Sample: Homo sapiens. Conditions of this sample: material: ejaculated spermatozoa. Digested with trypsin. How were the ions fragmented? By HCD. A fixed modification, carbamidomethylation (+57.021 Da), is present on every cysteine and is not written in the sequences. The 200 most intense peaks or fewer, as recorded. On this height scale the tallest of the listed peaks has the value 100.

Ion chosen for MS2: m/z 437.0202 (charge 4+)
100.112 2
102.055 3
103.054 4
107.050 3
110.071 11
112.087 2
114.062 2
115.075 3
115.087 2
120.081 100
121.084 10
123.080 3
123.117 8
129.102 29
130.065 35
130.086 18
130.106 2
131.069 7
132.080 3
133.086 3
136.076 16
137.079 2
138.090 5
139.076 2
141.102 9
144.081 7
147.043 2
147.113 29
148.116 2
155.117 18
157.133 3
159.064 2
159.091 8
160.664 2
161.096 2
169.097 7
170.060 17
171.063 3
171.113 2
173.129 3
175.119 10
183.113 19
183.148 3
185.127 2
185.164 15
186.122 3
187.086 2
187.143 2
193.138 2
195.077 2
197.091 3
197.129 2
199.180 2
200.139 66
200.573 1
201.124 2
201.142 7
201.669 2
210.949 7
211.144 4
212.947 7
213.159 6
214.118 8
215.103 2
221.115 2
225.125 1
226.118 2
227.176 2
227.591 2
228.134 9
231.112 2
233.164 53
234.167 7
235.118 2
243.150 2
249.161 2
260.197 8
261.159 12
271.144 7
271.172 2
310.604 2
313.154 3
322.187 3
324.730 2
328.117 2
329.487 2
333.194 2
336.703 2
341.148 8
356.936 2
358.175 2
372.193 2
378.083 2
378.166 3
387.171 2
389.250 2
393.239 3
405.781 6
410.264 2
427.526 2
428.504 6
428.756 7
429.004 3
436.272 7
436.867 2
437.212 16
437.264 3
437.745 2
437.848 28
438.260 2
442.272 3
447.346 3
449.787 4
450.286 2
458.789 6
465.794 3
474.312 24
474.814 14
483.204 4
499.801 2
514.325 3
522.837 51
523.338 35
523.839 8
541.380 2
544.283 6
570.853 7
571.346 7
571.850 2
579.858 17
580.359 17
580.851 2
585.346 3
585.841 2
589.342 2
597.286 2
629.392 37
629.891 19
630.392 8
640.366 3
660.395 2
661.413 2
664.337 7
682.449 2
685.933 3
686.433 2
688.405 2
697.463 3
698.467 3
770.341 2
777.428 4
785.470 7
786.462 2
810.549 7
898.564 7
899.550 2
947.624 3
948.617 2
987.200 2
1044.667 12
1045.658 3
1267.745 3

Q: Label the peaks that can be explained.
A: 147.113 y1 +K; 260.197 y2 +L; 187.143 y3^2 +L; 233.164 y6^3 +RPA; 810.549 y7 +L; 405.781 y7^2; 474.312 y8^2 +H; 1044.667 y9 +P; 522.837 y9^2; 579.858 y10^2 +N; 629.392 y11^2 +V; 685.933 y12^2 +I; 228.134 b2 +NL; 129.102 y1-18; 130.086 y1-17; 465.794 y8-17^2; 514.325 y9-17^2; 571.346 y10-17^2; 358.175 b3-17; 200.139 a2; 141.102 internal PA-28; 157.133 internal AL-28; 169.097 internal PA; 185.127 internal AL; 185.164 internal IV-28; 186.122 internal VN-28; 199.180 internal LL-28; 213.159 internal IV; 214.118 internal VN; 227.176 internal LL; 235.118 internal PH; 261.159 internal LF; 110.071 Imm-H; 112.087 Imm-R-17; 120.081 Imm-F; 121.084 Imm-F+i; 130.106 y1-18+i; 148.116 y1+i; 201.142 a2+i; 474.814 y8^2+i; 523.338 y9^2+i; 523.839 y9^2+2i; 571.850 y10-17^2+i; 580.359 y10^2+i; 629.891 y11^2+i; 630.392 y11^2+2i; 686.433 y12^2+i

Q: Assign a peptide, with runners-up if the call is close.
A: NLFIVNPHLRPALLK
Certainty: 99%

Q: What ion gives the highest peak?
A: Assignment for m/z 120.081: Imm-F, i.e. the immonium ion of phenylalanine.

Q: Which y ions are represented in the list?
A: y1, y2, y3, y6, y7, y8, y9, y10, y11 and y12.

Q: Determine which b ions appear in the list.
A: b2.